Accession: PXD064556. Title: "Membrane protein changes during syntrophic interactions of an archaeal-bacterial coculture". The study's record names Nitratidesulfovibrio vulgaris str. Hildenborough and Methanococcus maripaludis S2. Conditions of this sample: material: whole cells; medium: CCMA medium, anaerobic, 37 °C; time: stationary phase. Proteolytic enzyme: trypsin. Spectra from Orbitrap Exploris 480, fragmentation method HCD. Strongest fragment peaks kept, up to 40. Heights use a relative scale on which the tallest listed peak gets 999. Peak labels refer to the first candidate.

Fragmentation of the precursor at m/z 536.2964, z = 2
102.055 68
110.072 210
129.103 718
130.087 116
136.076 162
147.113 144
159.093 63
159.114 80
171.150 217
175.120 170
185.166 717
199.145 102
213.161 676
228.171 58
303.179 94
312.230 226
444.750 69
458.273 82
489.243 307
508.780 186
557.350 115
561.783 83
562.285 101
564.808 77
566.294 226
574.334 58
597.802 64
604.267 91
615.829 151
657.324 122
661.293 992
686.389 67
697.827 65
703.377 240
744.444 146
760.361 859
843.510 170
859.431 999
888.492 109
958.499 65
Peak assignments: {"175.120": "y1 +R", "303.179": "y2 +Q", "489.243": "y4 +GE", "604.267": "y5 +D", "661.293": "y6 +G", "760.361": "y7 +V", "859.431": "y8 +V", "958.499": "y9 +V", "213.161": "b2 +LV", "312.230": "b3 +V", "185.166": "a2", "171.150": "int. VV-CO", "199.145": "int. VV", "102.055": "E immonium"}
Proposed sequence: LVVVGDGEQR (confident, 99%)
Modifications: none
Precursor error: +5.8 ppm
Share of listed intensity explained: 60%
Cleavages seen: 8 of 9
From protein: Glycosyl transferase, group 1 family protein (DVU_0280, Q72FD4)
Order not fixed by the main ion series: G7-E8